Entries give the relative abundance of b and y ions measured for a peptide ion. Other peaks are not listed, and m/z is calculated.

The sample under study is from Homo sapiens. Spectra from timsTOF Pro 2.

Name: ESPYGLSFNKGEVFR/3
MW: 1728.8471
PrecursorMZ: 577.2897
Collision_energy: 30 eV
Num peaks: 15
314.135 39 b3
421.256 7 y3
498.767 8 y8++
542.283 51 y9++
550.298 58 y4
598.825 24 y10++
607.320 71 y5
627.336 3 y11++
708.867 100 y12++
735.415 32 y6
757.394 92 y13++
849.458 26 y7
996.526 39 y8
1083.558 16 y9
1253.664 4 y11

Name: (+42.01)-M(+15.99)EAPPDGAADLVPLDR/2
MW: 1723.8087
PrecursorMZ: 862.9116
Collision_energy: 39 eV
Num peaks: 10
319.096 100 b2
500.283 87 y4
599.351 66 y5
712.435 46 y6
827.324 55 b8
827.462 66 y7
898.499 12 y8
1026.558 56 y10
1238.638 41 y12
1335.690 32 y13

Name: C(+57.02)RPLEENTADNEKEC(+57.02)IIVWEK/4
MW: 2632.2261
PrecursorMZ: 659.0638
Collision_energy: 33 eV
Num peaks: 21
317.139 54 b2
328.663 34 b5++
462.235 23 y3
500.729 21 b8++
527.276 53 b4
536.248 19 b9++
561.303 33 y4
656.318 51 b5
667.345 29 y10++
674.387 42 y5
781.880 29 y12++
785.361 13 b6
787.471 21 y6
817.398 100 y13++
867.922 41 y14++
899.404 35 b7
923.888 47 b15++
924.943 24 y15++
947.502 42 y7
1000.452 33 b8
1204.639 19 y9